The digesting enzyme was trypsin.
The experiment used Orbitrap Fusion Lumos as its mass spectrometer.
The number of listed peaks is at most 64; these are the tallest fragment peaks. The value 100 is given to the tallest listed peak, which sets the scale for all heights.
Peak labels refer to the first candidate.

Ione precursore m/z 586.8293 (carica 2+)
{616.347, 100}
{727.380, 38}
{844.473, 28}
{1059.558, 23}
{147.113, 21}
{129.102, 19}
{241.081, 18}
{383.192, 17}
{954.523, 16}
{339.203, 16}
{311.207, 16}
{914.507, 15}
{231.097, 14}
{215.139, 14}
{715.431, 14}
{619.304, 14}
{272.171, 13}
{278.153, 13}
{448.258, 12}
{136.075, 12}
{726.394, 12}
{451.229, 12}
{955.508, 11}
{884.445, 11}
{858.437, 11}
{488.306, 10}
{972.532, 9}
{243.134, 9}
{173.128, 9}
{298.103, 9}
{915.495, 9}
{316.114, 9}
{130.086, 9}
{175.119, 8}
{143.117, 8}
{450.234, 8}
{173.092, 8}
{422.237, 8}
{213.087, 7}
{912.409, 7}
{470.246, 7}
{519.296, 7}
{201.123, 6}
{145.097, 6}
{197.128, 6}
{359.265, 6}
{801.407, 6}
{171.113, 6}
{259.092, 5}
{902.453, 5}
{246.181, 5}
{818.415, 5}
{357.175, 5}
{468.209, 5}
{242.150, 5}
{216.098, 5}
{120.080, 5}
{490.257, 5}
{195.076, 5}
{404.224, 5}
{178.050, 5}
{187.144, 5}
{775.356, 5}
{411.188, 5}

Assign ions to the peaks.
{"y1": 147.11, "y2": 246.18, "y3": 359.27, "y4": 488.31, "y6": 715.43, "y7": 844.47, "y8": 972.53, "y9": 1059.56, "b2": 201.12, "y1-H2O": 129.10, "y1-NH3": 130.09, "y8-H2O": 954.52, "y8-NH3": 955.51, "a2": 173.13, "internal ENI": 357.18}

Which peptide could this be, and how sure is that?
LSQENIELVK - confident

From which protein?
Myosin tail domain-containing protein (g.8647, A0A1B6F5Z5, Cuerna arida), residues 128 to 137; number of other genes with the same peptide: 2.

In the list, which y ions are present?
y1, y2, y3, y4, y6, y7, y8 and y9.